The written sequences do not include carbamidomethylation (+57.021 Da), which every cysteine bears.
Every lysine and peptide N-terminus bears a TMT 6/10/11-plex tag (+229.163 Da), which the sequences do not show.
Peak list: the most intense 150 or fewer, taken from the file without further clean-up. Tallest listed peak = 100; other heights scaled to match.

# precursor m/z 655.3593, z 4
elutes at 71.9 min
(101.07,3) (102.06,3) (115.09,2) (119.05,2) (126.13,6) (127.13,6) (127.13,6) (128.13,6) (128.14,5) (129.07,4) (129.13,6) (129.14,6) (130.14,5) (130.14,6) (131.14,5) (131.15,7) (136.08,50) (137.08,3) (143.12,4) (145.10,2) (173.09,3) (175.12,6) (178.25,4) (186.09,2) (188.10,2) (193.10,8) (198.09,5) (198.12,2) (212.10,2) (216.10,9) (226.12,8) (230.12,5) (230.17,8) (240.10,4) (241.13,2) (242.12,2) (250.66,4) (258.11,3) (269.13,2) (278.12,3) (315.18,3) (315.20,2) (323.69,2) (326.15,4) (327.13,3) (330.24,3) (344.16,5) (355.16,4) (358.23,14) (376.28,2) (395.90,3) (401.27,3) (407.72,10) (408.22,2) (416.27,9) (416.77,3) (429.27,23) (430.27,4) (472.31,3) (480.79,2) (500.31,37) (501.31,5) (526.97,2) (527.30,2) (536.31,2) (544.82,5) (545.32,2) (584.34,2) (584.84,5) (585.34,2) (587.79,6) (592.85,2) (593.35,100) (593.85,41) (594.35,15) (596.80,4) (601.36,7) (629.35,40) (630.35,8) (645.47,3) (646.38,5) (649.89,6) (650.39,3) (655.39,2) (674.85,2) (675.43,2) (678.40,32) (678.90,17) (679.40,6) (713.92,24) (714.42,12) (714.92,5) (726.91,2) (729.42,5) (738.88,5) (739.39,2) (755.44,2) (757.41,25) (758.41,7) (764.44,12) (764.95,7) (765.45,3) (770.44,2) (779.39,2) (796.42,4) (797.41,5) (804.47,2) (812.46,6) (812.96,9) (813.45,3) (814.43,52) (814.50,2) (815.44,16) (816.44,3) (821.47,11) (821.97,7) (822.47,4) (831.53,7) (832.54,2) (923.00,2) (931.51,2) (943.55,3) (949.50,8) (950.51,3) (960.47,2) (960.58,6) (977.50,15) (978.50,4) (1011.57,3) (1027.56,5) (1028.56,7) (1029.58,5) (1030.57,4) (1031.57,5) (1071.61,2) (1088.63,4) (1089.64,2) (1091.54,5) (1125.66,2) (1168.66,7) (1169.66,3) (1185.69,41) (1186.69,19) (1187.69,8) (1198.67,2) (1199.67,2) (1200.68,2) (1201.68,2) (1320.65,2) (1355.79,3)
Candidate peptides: {"QAAEQGYNTAGIPQEGELKR": "confident"}
Modifications: only the fixed ones
Error: +8.2 ppm
Backbone bonds with an ion: 17 of 19
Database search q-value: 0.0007
Protein: Arginine--tRNA ligase (argS, B8FZ89)
Organism: Desulfitobacterium hafniense
Neutral mass: 2617.408 Da
Residues the ladder does not order: G16-E17, L18-K19
Marked peaks: 101.07 immonium Q, 102.06 immonium E, 126.13 tag reporter, 127.13 tag reporter, 127.13 tag reporter, 128.13 tag reporter, 128.14 tag reporter, 129.07 int(AG), 129.13 tag reporter, 129.14 tag reporter, 130.14 tag reporter, 130.14 tag reporter, 131.14 tag reporter, 131.15 tag reporter, 136.08 immonium Y, 137.08 immonium Y isotope, 145.10 int(TA-CO), 173.09 int(TA), 175.12 y1, 186.09 int(QG), 188.10 int(NT-CO), 198.09 int(NT-H2O), 198.12 int(PQ-CO), 212.10 int(TAG-H2O), 216.10 int(NT), 226.12 int(PQ), 230.12 int(TAG), 230.17 cleaved tag, 240.10 int(EQ-H2O), 258.11 int(EQ), 278.12 int(YN), 330.24 a1, 344.16 int(NTAG), 355.16 int(PQE), 358.23 b1, 395.90 y8+++, 401.27 a2, 416.27 y5++, 416.77 y5++ isotope, 429.27 b2, 430.27 b2 isotope, 472.31 a3, 480.79 y6++, 500.31 b3, 501.31 b3 isotope, 536.31 y7-NH3++, 544.82 y7++, 545.32 y7++ isotope, 584.34 y8-H2O++, 584.84 y8-NH3++, 585.34 y8-NH3++ isotope, 593.35 y8++, 593.85 y8++ isotope, 594.35 y8++ 2nd isotope, 601.36 a4, 629.35 b4, 630.35 b4 isotope, 645.47 y3, 649.89 y9++, 650.39 y9++ isotope, 678.40 y10++, 678.90 y10++ isotope, 679.40 y10++ 2nd isotope, 713.92 y11++, 714.42 y11++ isotope, 714.92 y11++ 2nd isotope, 729.42 a5, 755.44 y12-H2O++, 757.41 b5, 758.41 b5 isotope, 764.44 y12++, 764.95 y12++ isotope, 765.45 y12++ 2nd isotope, 796.42 b6-H2O, 797.41 b6-NH3, 812.46 y13-H2O++, 812.96 y13-NH3++, 813.45 y13-NH3++ isotope, 814.43 b6, 814.50 y5-NH3, 815.44 b6 isotope, 816.44 b6 2nd isotope, 821.47 y13++, 821.97 y13++ isotope, 822.47 y13++ 2nd isotope, 831.53 y5, 832.54 y5 isotope, 923.00 y15-NH3++, 931.51 y15++, 943.55 y6-NH3, 949.50 a7, 950.51 a7 isotope, 960.47 b7-NH3, 960.58 y6, 977.50 b7, 978.50 b7 isotope, 1071.61 y7-NH3, 1088.63 y7, 1089.64 y7 isotope, 1091.54 b8, 1168.66 y8-NH3, 1169.66 y8-NH3 isotope, 1185.69 y8, 1186.69 y8 isotope, 1187.69 y8 2nd isotope, 1320.65 b11, 1355.79 y10

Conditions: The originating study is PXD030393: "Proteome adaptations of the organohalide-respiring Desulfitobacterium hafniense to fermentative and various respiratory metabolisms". Sample from Desulfitobacterium hafniense DCB-2. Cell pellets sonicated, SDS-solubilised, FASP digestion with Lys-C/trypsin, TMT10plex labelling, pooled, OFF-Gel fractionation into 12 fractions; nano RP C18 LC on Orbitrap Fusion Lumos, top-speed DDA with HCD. Sample conditions: strain: DCB-2; material: cells; extract: OFF-Gel peptide fraction; fraction: 03. The protease here was trypsin. Instrument and fragmentation method: Orbitrap Fusion Lumos, HCD.